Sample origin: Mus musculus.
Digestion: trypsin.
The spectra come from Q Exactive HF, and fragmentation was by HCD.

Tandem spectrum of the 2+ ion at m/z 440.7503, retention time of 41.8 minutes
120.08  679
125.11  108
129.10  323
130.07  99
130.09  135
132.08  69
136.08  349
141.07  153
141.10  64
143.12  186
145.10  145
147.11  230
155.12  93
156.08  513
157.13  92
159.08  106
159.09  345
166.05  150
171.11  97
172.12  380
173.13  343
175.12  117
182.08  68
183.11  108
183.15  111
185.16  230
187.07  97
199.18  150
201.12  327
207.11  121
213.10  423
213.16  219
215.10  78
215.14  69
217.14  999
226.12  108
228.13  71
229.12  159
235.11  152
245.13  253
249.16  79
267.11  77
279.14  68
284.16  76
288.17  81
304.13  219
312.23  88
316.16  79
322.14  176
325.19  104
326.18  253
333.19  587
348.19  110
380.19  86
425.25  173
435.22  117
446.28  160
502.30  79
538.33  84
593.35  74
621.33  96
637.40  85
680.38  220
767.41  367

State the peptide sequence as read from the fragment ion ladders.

The 2+ precursor ion, m/z 440.7503, has neutral mass 879.486 Da.

The y-ion series, read from the C-terminus, with a start of 19.018 (water plus a proton):
y1 147.11: +128.09 = K
y2 333.19: +186.08 = W
y3 446.28: +113.09 = L/I
y4 593.35: +147.07 = F
y5 680.38: +87.03 = S
y6 767.41: +87.03 = S
Difference between MH+ and the last y ion: 113.08 = L/I

For the b series, read from the N-terminus and start from a proton (1.007):
b2 201.12: +200.11 = a gap that may be L/I + S, or T + V (this step gives no order)
b4 435.22: +234.10 = a gap that may be A + Y, or F + S, or H + P (this step gives no order)
What remains between the final b ion and the whole peptide (MH+, less water)? 427.26 = a gap that this step does not resolve

Answer: the peptide is LSSFLWK, with calculated mass 879.485 Da. The masses do not tell L from I, so that choice is not read from the ladders.

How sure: 99%
Assignments: 120.08 -> Imm-F | 129.10 -> y(1)-H2O | 130.09 -> y(1)-NH3 | 147.11 -> y(1) | 159.09 -> Imm-W | 173.13 -> a(2) | 183.11 -> b(2)-H2O | 201.12 -> b(2) | 304.13 -> SSF-H2O internal | 316.16 -> y(2)-NH3 | 322.14 -> SSF internal | 333.19 -> y(2) | 348.19 -> SFL internal | 435.22 -> b(4) | 446.28 -> y(3) | 593.35 -> y(4) | 680.38 -> y(5) | 767.41 -> y(6)